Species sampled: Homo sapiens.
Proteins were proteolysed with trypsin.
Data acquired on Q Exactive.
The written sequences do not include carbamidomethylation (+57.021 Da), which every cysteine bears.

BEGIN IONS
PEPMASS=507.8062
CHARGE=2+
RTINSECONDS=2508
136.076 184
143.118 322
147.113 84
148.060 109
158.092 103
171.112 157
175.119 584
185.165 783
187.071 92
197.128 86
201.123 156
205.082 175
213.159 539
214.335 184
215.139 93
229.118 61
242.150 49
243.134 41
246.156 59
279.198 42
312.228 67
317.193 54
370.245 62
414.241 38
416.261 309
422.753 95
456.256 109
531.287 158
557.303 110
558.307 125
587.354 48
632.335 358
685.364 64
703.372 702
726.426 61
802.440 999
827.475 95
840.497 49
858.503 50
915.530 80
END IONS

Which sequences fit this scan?
VLVATN[Deamidated]VAAR (strong)

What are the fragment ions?
175.119 (y1) | 246.156 (y2) | 317.193 (y3) | 416.261 (y4) | 531.287 (y5) | 632.335 (y6) | 703.372 (y7) | 802.440 (y8) | 915.530 (y9) | 213.159 (b2) | 312.228 (b3) | 158.092 (y1-NH3) | 685.364 (y7-H2O) | 185.165 (a2) | 143.118 (internal VA-CO) | 171.112 (internal VA) | 242.150 (internal VAA)

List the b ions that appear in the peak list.
b2 and b3.

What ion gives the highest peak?
m/z 802.440 corresponds to y8, i.e. the last 8 residues (VATNVAAR), charge 1+.